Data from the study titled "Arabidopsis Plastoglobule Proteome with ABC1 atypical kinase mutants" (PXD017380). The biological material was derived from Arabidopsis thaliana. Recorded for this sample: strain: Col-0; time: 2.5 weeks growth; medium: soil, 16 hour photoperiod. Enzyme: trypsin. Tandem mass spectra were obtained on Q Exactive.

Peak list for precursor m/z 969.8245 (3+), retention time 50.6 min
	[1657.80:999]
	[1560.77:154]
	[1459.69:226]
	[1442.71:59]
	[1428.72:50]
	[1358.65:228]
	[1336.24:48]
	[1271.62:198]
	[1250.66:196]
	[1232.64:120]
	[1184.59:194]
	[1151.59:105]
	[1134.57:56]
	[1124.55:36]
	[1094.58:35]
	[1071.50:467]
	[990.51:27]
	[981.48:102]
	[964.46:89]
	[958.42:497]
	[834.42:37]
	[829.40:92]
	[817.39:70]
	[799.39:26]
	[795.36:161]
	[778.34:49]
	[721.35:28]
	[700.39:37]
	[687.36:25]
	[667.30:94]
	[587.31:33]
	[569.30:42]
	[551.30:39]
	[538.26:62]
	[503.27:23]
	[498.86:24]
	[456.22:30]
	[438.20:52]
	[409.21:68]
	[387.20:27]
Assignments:
409.21 → y3
667.30 → y5
795.36 → y6
958.42 → y7
1071.50 → y8
1184.59 → y9
1271.62 → y10
1358.65 → y11
1459.69 → y12
1560.77 → y13
1657.80 → y14
829.40 → y14++
503.27 → b5
834.42 → b7
981.48 → b8
1094.58 → b9
1151.59 → b10
1250.66 → b11
778.34 → y6-NH3
721.35 → y12-H2O++
817.39 → b7-NH3
964.46 → b8-NH3
1134.57 → b10-NH3
1232.64 → b11-H2O
ID: FNGLAW[+31.9898]LFLGVPTTSSLLYQEEFDK
Match confidence: 0.85
Elemental formula: C137H199N29O41; Error: +4.8 ppm; Cleavages seen: 16 of 24; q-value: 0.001; Neutral mass: 2906.452 Da; Order not shown by the fragments: F1-A5, W6-L7, F23-K25